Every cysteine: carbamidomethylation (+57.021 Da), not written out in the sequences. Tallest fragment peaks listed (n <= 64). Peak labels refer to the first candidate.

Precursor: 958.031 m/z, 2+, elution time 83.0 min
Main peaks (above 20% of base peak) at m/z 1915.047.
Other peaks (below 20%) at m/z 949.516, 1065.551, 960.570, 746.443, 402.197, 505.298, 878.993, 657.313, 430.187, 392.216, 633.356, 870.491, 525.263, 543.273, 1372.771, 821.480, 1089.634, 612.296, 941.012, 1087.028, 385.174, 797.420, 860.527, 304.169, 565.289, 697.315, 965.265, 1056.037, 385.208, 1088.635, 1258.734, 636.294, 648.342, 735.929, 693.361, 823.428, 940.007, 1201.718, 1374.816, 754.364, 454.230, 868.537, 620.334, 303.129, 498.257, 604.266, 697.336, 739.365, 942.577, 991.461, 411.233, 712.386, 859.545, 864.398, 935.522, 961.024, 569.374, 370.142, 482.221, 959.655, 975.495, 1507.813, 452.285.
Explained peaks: 392.216 y4, 505.298 y5 +I, 633.356 y6 +Q, 746.443 y7 +L, 960.570 y9 +TL, 1088.635 y10 +Q, 1201.718 y11 +L, 1258.734 y12 +G, 1372.771 y13 +N, 821.480 y16^2 +GVL, 878.993 y17^2 +N[Deamidated], 430.187 b5, 543.273 b6 +L, 657.313 b7 +N, 942.577 y9-H2O, 870.491 y17-NH3^2, 525.263 b6-H2O, 697.315 b8-NH3, 402.197 a5, 949.516 parent-NH3^2, 1915.047 parent, 385.208 int(N[Deamidated]GVL)
Putative peptide: SAN[Deamidated]GVLNGLQTLLQISSAK 98%
Calculated monoisotopic mass: 1914.0422 Da; Share of listed intensity explained: 69%; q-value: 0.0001; From protein: beta-N-acetylhexosaminidase (SAMN05444388_102368, A0A1M5J3F4); Taxon: Flavobacterium johnsoniae; Neutral mass: 1914.047 Da; Order not shown by the fragments: S1-A2, G4-V5, T11-L12, S16-K19

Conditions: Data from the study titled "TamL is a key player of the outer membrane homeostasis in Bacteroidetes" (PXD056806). The analysed material came from Flavobacterium johnsoniae. The sample: medium: CYE medium. The protein sample was treated with trypsin for digestion. The measurements were made on timsTOF Pro.